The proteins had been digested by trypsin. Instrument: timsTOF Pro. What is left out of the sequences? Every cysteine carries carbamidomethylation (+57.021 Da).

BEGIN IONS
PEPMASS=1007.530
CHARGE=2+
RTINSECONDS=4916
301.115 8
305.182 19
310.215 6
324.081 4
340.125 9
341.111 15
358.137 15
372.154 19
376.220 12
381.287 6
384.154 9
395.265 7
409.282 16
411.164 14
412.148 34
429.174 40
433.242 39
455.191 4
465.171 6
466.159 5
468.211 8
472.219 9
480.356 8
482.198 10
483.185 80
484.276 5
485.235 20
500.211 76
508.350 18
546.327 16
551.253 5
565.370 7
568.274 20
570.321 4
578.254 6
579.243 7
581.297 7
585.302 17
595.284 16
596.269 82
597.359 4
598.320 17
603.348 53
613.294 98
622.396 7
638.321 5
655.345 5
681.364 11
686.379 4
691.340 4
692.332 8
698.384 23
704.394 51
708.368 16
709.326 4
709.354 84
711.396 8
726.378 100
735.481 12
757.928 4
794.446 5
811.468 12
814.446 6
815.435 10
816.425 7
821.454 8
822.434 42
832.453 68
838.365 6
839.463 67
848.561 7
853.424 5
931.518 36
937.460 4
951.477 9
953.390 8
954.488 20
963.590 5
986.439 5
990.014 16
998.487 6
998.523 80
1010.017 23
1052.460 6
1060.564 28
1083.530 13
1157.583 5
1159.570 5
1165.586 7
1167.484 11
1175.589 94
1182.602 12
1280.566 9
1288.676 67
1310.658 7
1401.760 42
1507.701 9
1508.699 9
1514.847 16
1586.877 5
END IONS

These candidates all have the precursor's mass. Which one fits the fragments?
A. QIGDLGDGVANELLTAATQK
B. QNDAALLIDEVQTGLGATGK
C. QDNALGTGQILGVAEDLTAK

Select B (QNDAALLIDEVQTGLGATGK).

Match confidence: 99%
Marked peaks: 305.18: y3 | 376.22: y4 | 433.24: y5 | 546.33: y6 | 603.35: y7 | 704.39: y8 | 832.45: y9 | 931.52: y10 | 1060.56: y11 | 1175.59: y12 | 1288.68: y13 | 1401.76: y14 | 1514.85: y15 | 757.93: y15^2+ | 358.14: b3 | 429.17: b4 | 500.21: b5 | 613.29: b6 | 726.38: b7 | 839.46: b8 | 954.49: b9 | 1083.53: b10 | 1182.60: b11 | 1310.66: b12 | 686.38: y8-18 | 814.45: y9-18 | 815.44: y9-17 | 1157.58: y12-18 | 340.13: b3-18 | 341.11: b3-17 | 411.16: b4-18 | 412.15: b4-17 | 482.20: b5-18 | 483.19: b5-17 | 595.28: b6-18 | 596.27: b6-17 | 708.37: b7-18 | 709.35: b7-17 | 821.45: b8-18 | 822.43: b8-17 | 937.46: b9-17 | 472.22: a5 | 585.30: a6 | 698.38: a7 | 811.47: a8 | 998.52: precursor-18^2+ | 301.12: internal-NDA | 372.15: internal-NDAA
Likely co-fragmented peptide: LPVVVGGLLDVDCSEDSIK/2 at m/z 1008.03, with 310.22: b3 | 409.28: b4 | 508.35: b5 | 565.37: b6 | 622.40: b7 | 735.48: b8 | 838.37: y7 | 848.56: b9 | 953.39: y8 | 963.59: b10 | 1052.46: y9 | 1167.48: y10 | 1280.57: y11 | 1507.70: y14